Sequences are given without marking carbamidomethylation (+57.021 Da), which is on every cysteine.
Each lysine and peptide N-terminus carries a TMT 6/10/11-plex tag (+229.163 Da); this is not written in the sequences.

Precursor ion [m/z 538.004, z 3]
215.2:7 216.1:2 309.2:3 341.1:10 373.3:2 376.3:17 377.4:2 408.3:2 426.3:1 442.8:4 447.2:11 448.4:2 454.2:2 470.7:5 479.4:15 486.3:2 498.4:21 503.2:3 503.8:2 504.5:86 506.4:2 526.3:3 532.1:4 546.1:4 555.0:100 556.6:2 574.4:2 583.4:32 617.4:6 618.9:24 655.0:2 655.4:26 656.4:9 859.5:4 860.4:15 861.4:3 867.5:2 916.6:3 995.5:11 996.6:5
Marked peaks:
m/z 376.3: y1 +K
m/z 447.2: y2 +A
m/z 504.5: y3 +G
m/z 617.4: y4 +I
m/z 309.2: y4++
m/z 860.4: y6 +DQ
m/z 479.4: y7++ +P
m/z 655.4: b4
m/z 867.5: b6 +PD
m/z 995.5: b7 +Q
m/z 498.4: b7++
m/z 555.0: b8++ +I
m/z 583.4: b9++ +G
m/z 618.9: b10++ +A
m/z 486.3: y3-H2O
m/z 532.1: precursor-H2O+++
m/z 377.4: y1 M+1
m/z 448.4: y2 M+1
m/z 656.4: b4 M+1
m/z 861.4: y6 M+1
m/z 996.6: b7 M+1
Potential peptides:
* IAQLPDQIGAK | secure
Modifications: only the fixed ones; Elemental formula: C67[13C]8H128N16[15N]2O20; Matched intensity: 87%; Cleavages seen: 7 of 10; Stretches of unproven order: I1-L4

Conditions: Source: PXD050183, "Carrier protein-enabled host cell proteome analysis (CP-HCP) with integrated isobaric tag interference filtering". Biological source: Escherichia coli. Protease for the digest: trypsin. Instrument: Orbitrap Fusion, CID. Expect fragment mass errors of up to 0.5 m/z.